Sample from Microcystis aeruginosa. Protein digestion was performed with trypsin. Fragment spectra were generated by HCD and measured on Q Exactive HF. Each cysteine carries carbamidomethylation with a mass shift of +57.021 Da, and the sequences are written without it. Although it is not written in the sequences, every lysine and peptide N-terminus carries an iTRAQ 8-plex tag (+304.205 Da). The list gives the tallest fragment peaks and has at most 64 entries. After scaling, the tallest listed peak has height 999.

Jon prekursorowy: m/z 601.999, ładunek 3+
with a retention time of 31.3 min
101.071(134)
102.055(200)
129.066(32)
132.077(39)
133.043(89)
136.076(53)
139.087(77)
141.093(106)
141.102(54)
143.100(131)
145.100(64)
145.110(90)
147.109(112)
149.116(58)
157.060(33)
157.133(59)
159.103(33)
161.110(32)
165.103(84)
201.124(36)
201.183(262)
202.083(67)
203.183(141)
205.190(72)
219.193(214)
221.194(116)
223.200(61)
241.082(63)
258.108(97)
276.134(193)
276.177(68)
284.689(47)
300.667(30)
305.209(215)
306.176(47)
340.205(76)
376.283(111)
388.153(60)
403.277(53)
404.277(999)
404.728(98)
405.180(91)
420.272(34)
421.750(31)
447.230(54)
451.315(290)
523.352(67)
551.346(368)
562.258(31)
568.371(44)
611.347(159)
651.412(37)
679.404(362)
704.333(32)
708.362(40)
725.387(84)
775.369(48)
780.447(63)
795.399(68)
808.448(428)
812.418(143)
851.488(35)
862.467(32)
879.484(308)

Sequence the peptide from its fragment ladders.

With a charge of 3+, the precursor at m/z 601.999 amounts to 1802.975 Da as a neutral molecule.

Reading the y ions from the C-terminus, with water plus a proton (19.018) as the start:
y1 451.315: +432.297 = K(+304.21)
y2 611.347: +160.032 = C(+57.02)
y3 725.387: +114.040 = N
y4 812.418: +87.031 = S
Going from the last y ion to the whole peptide (MH+): 991.56 = a gap that this step does not resolve

For the b series, read from the N-terminus and start from a proton (1.007):
b1 404.277: +403.270 = V with the terminal +304.21
b2 551.346: +147.069 = F
b3 679.404: +128.058 = Q
b4 808.448: +129.044 = E
b5 879.484: +71.036 = A

Across the two ladders, b 879.484 to the complement of y 812.418: 113.09 = L/I

matched_peptide = VFQEALSNCK; calculated_mass = 1802.981 Da. The masses do not tell L from I, so that choice is not read from the ladders.

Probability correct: 99%
Annotated peaks: y1 +K = 451.315; y2 +C = 611.347; y2++ = 306.176; y3 +N = 725.387; y4 +S = 812.418; b1 +V = 404.277; b2 +F = 551.346; b3 +Q = 679.404; b4 +E = 808.448; b5 +A = 879.484; y3-NH3 = 708.362; y4-NH3 = 795.399; a1 = 376.283; a2 = 523.352; a3 = 651.412; a4 = 780.447; a5 = 851.488; int. LS = 201.124; int. SN = 202.083; int. QE = 258.108; int. FQ = 276.134; Imm-Q = 101.071; Imm-E = 102.055; Imm-C(cam) = 133.043; whole tag = 305.209